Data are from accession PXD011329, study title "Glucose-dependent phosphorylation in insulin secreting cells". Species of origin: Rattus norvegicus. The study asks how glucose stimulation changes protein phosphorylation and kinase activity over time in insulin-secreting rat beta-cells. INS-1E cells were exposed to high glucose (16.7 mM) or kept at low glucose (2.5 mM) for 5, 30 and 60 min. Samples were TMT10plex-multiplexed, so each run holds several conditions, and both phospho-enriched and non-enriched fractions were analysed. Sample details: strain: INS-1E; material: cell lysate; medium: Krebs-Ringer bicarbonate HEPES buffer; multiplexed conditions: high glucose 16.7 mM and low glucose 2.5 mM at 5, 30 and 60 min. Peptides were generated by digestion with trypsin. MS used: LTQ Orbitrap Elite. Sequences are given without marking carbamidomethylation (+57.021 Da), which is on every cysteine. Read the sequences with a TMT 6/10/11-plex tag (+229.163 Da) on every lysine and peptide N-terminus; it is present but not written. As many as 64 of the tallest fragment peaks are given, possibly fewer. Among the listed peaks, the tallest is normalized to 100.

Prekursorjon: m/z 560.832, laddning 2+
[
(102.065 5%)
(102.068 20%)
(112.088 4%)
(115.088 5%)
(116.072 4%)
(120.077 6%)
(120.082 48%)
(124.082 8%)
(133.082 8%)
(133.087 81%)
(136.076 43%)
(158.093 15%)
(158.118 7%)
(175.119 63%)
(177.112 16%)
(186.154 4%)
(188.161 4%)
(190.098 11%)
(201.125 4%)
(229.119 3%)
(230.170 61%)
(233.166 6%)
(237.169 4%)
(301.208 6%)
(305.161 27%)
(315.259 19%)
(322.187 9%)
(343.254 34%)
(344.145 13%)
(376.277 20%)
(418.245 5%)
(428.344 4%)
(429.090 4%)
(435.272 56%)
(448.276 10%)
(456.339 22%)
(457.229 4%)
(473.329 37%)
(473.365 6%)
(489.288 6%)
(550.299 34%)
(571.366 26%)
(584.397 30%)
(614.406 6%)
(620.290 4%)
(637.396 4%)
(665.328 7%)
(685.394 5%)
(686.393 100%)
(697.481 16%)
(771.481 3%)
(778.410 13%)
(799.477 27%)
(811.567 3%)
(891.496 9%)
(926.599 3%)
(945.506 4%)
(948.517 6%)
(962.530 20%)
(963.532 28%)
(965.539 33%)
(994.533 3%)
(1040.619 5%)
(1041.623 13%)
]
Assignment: LLDDLFR
Conf.: very strong, 99%
Formula: C49[13C]4H86N11[15N]O14; Calculated mass: 1119.6491 Da; Matched intensity: 54%; Species: Rattus norvegicus; Order not shown by the fragments: none
Annotated peaks:
ion	m/z
immonium R-NH3	112.088
immonium F	120.082
y1-NH3	158.093
y1	175.119
internal-LD-CO	201.125
internal-LD	229.119
whole tag	230.170
y2-NH3	305.161
a1	315.259
y2	322.187
b1	343.254
internal-LDD	344.145
y3-NH3	418.245
a2	428.344
y3	435.272
b2	456.339
internal-LDDL	457.229
y4	550.299
b3	571.366
y5	665.328
b4	686.393
a5	771.481
y6	778.410
b5	799.477